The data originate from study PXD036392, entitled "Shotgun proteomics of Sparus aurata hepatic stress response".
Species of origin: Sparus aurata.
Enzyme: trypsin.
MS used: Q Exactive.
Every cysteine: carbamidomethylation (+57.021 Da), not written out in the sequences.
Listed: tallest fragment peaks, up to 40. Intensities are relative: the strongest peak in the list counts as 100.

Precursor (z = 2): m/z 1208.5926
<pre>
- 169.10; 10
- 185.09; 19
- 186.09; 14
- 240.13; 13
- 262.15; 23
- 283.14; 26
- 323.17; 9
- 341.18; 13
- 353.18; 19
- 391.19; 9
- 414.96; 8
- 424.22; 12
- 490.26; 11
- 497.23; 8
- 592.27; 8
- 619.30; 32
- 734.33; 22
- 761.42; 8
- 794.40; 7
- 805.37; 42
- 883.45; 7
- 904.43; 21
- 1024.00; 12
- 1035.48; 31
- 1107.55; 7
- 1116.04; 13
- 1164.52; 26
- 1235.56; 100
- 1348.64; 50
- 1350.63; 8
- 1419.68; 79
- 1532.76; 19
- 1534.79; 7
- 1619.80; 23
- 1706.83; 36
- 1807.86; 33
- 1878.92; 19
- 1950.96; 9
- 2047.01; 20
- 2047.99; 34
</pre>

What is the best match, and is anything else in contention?
NAPSPAATSSLAIAEMVADEVESR
P(correct): 0.99

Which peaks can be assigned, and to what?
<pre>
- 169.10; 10 AP internal
- 185.09; 19 PS internal
- 186.09; 14 b2
- 240.13; 13 PAA internal
- 262.15; 23 y2
- 283.14; 26 b3
- 323.17; 9 ?
- 341.18; 13 PAAT internal
- 353.18; 19 APSP internal
- 391.19; 9 y3
- 414.96; 8 ?
- 424.22; 12 PSPAA internal
- 490.26; 11 y4
- 497.23; 8 ?
- 592.27; 8 b7-NH3
- 619.30; 32 y5
- 734.33; 22 y6
- 761.42; 8 ?
- 794.40; 7 ?
- 805.37; 42 y7
- 883.45; 7 ?
- 904.43; 21 y8
- 1024.00; 12 y20(2+)
- 1035.48; 31 y9
- 1107.55; 7 ?
- 1116.04; 13 y22(2+)
- 1164.52; 26 y10
- 1235.56; 100 y11
- 1348.64; 50 y12
- 1350.63; 8 ?
- 1419.68; 79 y13
- 1532.76; 19 y14
- 1534.79; 7 ?
- 1619.80; 23 y15
- 1706.83; 36 y16
- 1807.86; 33 y17
- 1878.92; 19 y18
- 1950.96; 9 ?
- 2047.01; 20 y20
- 2047.99; 34 ?
</pre>

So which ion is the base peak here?
You are looking at y11 at m/z 1235.56, which corresponds to the last 11 residues (AEMVADEVESR), charge 1+.